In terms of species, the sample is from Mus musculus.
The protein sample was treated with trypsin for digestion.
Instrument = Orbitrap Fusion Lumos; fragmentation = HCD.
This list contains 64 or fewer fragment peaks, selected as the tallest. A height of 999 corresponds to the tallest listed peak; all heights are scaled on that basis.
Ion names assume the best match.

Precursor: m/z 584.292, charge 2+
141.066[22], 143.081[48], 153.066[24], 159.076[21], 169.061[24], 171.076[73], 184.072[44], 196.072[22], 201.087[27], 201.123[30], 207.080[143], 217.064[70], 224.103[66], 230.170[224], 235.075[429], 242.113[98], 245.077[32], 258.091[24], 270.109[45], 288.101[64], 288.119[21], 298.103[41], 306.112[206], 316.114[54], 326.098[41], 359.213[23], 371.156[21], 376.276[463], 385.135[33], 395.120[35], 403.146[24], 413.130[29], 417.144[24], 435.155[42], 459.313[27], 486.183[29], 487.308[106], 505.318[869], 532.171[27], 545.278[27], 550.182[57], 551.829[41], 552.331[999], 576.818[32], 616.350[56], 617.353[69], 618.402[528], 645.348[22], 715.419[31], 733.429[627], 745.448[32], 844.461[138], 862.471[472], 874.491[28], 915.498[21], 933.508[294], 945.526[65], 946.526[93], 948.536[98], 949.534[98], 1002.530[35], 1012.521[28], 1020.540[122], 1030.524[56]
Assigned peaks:
- internal-SA-18, 141.066
- internal-SA, 159.076
- b2-64, 171.076
- internal-AE, 201.087
- a2, 207.080
- b2-18, 217.064
- cleaved tag, 230.170
- b2, 235.075
- b3-64, 242.113
- internal-ED, 245.077
- internal-SAE-18, 270.109
- b3-18, 288.101
- internal-SAE, 288.119
- internal-AED-18, 298.103
- b3, 306.112
- internal-AED, 316.114
- b4-64, 371.156
- y1, 376.276
- internal-SAED, 403.146
- b4-18, 417.144
- b4, 435.155
- b5-64, 486.183
- y2-18, 487.308
- y2, 505.318
- b5-18, 532.171
- b5, 550.182
- y3, 618.402
- y4-18, 715.419
- y4, 733.429
- y5-18, 844.461
- y5, 862.471
- y6-18, 915.498
- y6, 933.508
- y7-18, 1002.530
- y7, 1020.540
Likeliest peptide: M[+15.9949]SAEDIEK[+229.1629] (prob. 0.99)
PTMs: oxidation on M1 and a TMT 6/10/11-plex tag on K8
Elemental formula: C45[13C]4H83N10[15N]O19S
Monoisotopic mass: 1166.5692 Da
Explained intensity: 71%
Bonds covered: 7 of 7
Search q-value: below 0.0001
From protein: Malignant T-cell-amplified sequence 1 (Mcts1, Q9DB27)
Protein positions: 150-157
Protein's organism: Mus musculus
Precursor neutral mass: 1166.569 Da